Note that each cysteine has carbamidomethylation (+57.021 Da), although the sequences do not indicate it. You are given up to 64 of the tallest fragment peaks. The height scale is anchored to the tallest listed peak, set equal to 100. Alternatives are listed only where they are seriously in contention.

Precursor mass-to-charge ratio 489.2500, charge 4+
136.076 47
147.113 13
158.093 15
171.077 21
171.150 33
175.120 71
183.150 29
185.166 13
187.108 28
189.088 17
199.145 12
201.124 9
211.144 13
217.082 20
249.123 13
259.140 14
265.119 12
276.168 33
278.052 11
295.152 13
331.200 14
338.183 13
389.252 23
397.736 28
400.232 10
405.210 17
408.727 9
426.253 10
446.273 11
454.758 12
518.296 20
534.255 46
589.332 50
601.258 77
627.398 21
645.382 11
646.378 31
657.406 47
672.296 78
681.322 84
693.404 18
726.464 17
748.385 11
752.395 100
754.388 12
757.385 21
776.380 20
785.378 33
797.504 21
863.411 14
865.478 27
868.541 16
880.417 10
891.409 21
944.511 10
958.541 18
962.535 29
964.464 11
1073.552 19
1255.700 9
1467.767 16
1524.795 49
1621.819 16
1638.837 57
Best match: TDVNGPDRHPLYAELTR (prob. 99%)
Mods: none | Calculated monoisotopic mass: 1952.9704 Da | Mass error: +0.2 ppm | Intensity explained: 38% | Protein: Glutathione peroxidase (gpx1, A0ABY3ZBB2) | Residues: 95-111 | Neutral mass: 1952.971 Da | Order not fixed by the main ion series: T1-D2, P6-D7, R8-H9
Matched peaks:
752.395,y6
175.120,y1
1638.837,y14
589.332,y5
1524.795,y13
136.076,Imm-Y
276.168,y2
962.535,y8
865.478,y7
389.252,y3
217.082,b2
518.296,y4
189.088,a2
1467.767,y12
1621.819,y14-NH3
158.093,y1-NH3
259.140,y2-NH3
754.388,y13-NH3^2+
1255.700,y10

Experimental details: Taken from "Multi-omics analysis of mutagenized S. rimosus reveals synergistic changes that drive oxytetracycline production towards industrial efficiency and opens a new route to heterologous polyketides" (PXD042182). The biological source of the sample is Streptomyces rimosus subsp. rimosus. Experimental condition: material: cells. Proteins were subjected to digestion with trypsin. Acquisition instrument: Q Exactive HF. Fragment m/z values are singly charged equivalents where a charge could be assigned, and as recorded otherwise.